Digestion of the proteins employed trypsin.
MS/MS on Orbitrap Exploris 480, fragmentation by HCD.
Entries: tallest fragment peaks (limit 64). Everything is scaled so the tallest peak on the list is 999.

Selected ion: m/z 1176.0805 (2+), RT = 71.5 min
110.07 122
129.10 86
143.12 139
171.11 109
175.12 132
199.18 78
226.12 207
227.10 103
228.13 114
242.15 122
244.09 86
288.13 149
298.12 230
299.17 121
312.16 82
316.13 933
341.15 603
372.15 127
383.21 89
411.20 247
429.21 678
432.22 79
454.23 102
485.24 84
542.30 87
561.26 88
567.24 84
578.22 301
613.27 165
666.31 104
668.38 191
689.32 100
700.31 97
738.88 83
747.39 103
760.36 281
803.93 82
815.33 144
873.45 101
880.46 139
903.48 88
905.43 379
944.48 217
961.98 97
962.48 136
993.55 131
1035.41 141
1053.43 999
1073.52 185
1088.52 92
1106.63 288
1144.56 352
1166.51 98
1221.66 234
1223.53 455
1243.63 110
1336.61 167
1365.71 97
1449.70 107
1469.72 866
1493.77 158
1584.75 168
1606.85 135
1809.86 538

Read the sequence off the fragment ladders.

The precursor ion (m/z 1176.0805, charge 2+) has a neutral mass of 2350.146 Da.

y series | from C-terminus | start H2O + H+ (19.018):
y1 175.12: +156.10 = R
y3 432.22: +257.10 = maybe A + W, or C(+57.02) + P, or E + Q; order not shown
y4 561.26: +129.04 = E
y5 689.32: +128.06 = Q
y6 760.36: +71.04 = A
y7 873.45: +113.09 = L/I
y8 944.48: +71.03 = A
y9 1073.52: +129.04 = E
y10 1144.56: +71.04 = A
y11 1243.63: +99.07 = V
y13 1469.72: +226.09 = maybe E + P; order not shown
y14 1584.75: +115.03 = D
y16 1809.86: +225.11 = maybe P + Q; order not shown
From the final y ion to the whole peptide (MH+): 541.29 = a stretch of undetermined residues

Reading the b ions from the N-terminus, with a proton (1.007) as the start:
b2 316.13: +315.12 = maybe E + W; order not shown
b3 429.21: +113.08 = L/I
b4 542.30: +113.09 = L/I

The steps fix {315.12}LL{225.11}D{226.09}VAEALAQE{257.10}R, where a mass stands for residues that they leave open. L = Leu or Ile.

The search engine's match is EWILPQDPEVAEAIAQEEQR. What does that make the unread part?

315.12 = EW (calculated 315.122)
225.11 = PQ (calculated 225.111)
226.09 = PE (calculated 226.095)
257.10 = EQ (calculated 257.101)
Peptide mass: 2350.144 Da (calculated).

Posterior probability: 0.99
Peaks accounted for:
- y1, 175.12
- y3, 432.22
- y4, 561.26
- y5, 689.32
- y6, 760.36
- y7, 873.45
- y8, 944.48
- y9, 1073.52
- y10, 1144.56
- y11, 1243.63
- y13, 1469.72
- y14, 1584.75
- y16, 1809.86
- y16^2+, 905.43
- y17^2+, 961.98
- b2, 316.13
- b3, 429.21
- b4, 542.30
- b2-H2O, 298.12
- b3-H2O, 411.20
- a2, 288.13
- int. VA-CO, 143.12
- int. VA, 171.11
- int. PQ, 226.12
- int. PE, 227.10
- int. QD, 244.09
- int. PQD, 341.15
- int. LPQD, 454.23
- int. PQDPEV, 666.31
- y17^2+ M+1, 962.48